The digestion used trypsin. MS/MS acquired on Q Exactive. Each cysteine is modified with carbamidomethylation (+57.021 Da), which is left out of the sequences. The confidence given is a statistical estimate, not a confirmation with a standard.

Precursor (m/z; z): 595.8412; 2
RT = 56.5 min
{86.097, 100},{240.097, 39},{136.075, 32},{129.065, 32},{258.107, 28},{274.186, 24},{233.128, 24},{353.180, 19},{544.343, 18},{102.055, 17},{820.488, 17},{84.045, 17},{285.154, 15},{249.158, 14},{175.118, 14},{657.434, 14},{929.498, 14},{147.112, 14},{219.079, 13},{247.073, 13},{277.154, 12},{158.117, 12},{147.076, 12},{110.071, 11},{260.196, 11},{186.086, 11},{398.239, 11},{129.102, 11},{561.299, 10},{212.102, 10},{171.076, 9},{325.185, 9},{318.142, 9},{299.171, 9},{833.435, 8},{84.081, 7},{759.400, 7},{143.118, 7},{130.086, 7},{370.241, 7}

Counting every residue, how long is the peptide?
10 amino acid residues.

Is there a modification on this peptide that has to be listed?
Modifications to report: none.

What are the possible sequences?
  EQIYIANVIK - almost certain

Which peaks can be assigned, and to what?
84.045: imm E-18, 84.081: imm K-17, 86.097: imm L/I, 102.055: a1, 129.102: y1-18, 130.086: y1-17, 136.075: imm Y, 147.112: y1, 186.086: AN internal, 240.097: b2-18, 249.158: IY-28 internal, 258.107: b2, 260.196: y2, 277.154: IY internal, 285.154: ANV internal, 299.171: IAN internal, 353.180: b3-18, 398.239: IANV internal, 544.343: y5, 820.488: y7

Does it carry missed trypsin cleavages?
None were missed.

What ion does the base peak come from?
m/z 86.097 is labelled imm L/I, which refers to the immonium ion of leucine or isoleucine.